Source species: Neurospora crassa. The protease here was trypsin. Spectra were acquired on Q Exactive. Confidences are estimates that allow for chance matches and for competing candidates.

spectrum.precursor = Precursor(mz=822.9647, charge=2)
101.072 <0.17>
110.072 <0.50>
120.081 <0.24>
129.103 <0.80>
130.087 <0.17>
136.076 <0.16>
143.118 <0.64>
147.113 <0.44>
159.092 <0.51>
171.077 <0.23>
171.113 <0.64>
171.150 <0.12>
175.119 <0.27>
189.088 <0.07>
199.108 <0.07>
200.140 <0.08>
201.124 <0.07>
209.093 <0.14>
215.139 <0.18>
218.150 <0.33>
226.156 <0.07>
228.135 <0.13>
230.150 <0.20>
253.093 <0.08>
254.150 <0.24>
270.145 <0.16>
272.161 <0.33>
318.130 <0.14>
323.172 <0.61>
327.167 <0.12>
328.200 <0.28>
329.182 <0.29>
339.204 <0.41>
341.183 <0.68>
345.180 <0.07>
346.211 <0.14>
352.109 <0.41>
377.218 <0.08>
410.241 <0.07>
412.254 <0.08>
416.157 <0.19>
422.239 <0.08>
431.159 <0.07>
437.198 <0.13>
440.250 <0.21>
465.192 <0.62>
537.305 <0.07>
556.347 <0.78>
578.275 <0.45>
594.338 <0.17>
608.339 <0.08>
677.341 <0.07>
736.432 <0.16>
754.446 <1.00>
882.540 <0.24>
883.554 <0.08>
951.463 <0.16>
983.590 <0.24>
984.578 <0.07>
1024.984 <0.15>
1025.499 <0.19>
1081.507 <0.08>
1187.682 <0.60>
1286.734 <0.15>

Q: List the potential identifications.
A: {"GLTSVGFTKPTPIQAK": "high, 99%"}

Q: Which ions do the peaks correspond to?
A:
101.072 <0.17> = immonium Q
110.072 <0.50> = n/a
120.081 <0.24> = immonium F
129.103 <0.80> = y1-H2O
130.087 <0.17> = y1-NH3
136.076 <0.16> = n/a
143.118 <0.64> = a2
147.113 <0.44> = y1
159.092 <0.51> = n/a
171.077 <0.23> = internal TS-H2O
171.113 <0.64> = b2
171.150 <0.12> = n/a
175.119 <0.27> = n/a
189.088 <0.07> = internal TS
199.108 <0.07> = internal PT
200.140 <0.08> = y2-H2O
201.124 <0.07> = y2-NH3
209.093 <0.14> = n/a
215.139 <0.18> = internal LT
218.150 <0.33> = y2
226.156 <0.07> = internal KP
228.135 <0.13> = n/a
230.150 <0.20> = internal TK
253.093 <0.08> = n/a
254.150 <0.24> = b3-H2O
270.145 <0.16> = n/a
272.161 <0.33> = b3
318.130 <0.14> = n/a
323.172 <0.61> = n/a
327.167 <0.12> = n/a
328.200 <0.28> = y3-H2O
329.182 <0.29> = y3-NH3
339.204 <0.41> = internal PIQ
341.183 <0.68> = b4-H2O
345.180 <0.07> = internal TSVG
346.211 <0.14> = y3
352.109 <0.41> = n/a
377.218 <0.08> = internal FTK
410.241 <0.07> = internal PIQA
412.254 <0.08> = n/a
416.157 <0.19> = n/a
422.239 <0.08> = n/a
431.159 <0.07> = n/a
437.198 <0.13> = n/a
440.250 <0.21> = b5-H2O
465.192 <0.62> = n/a
537.305 <0.07> = internal PTPIQ
556.347 <0.78> = y5
578.275 <0.45> = n/a
594.338 <0.17> = y11++
608.339 <0.08> = internal PTPIQA
677.341 <0.07> = n/a
736.432 <0.16> = y7-H2O
754.446 <1.00> = y7
882.540 <0.24> = y8
883.554 <0.08> = n/a
951.463 <0.16> = n/a
983.590 <0.24> = y9
984.578 <0.07> = n/a
1024.984 <0.15> = n/a
1025.499 <0.19> = n/a
1081.507 <0.08> = n/a
1187.682 <0.60> = y11
1286.734 <0.15> = n/a

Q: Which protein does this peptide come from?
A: ATP-dependent RNA helicase drs1 (drh-11, P0C2N8), residues 307 to 322.